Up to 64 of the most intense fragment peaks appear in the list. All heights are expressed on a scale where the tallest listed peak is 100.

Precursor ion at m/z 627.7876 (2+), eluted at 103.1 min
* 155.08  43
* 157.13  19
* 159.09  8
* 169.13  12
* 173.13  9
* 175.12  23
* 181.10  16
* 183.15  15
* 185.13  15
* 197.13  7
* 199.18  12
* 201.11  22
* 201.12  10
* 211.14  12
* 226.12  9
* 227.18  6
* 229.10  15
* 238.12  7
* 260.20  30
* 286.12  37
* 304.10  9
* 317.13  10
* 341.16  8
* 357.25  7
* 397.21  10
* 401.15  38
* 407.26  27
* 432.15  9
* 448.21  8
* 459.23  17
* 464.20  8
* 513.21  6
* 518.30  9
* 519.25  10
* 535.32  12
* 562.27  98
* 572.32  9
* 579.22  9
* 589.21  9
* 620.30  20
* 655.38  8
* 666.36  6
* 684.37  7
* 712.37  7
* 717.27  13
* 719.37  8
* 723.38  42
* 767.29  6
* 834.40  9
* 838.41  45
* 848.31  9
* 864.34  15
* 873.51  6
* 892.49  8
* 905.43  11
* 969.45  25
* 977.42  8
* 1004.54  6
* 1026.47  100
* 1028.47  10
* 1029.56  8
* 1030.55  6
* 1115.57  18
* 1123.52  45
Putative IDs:
1. MPGMDGMQFLK (prob. 99%)
Mods: none
Calculated monoisotopic mass: 1253.5607 Da
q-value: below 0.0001
Protein: C4-dicarboxylate transport transcriptional regulatory protein DctD (dctD-1, Q5LS76)
Measured neutral mass: 1253.561 Da
Ion assignments:
* 155.08 = int. PG
* 201.11 = a2
* 229.10 = b2
* 260.20 = y2
* 286.12 = b3
* 304.10 = int. GMD
* 317.13 = int. GMQ
* 401.15 = int. PGMD
* 407.26 = y3
* 432.15 = int. DGMQ
* 464.20 = int. GMQF
* 518.30 = y4-NH3
* 535.32 = y4
* 562.27 = y10(2+)
* 589.21 = b6
* 666.36 = y5
* 723.38 = y6
* 838.41 = y7
* 848.31 = b8
* 969.45 = y8
* 1026.47 = y9
* 1123.52 = y10

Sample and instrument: Organisms in this study: Alteromonas macleodii and Ruegeria pomeroyi DSS-3. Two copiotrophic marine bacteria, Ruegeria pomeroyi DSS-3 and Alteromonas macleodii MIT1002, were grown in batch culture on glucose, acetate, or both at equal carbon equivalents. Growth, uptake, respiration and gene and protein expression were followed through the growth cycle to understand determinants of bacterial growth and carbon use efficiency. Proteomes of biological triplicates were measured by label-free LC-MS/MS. Sample conditions: strain: DSS-3; material: cells; medium: acetate. Protein digestion was performed with trypsin. The mass spectrometer used for acquisition was Orbitrap Fusion.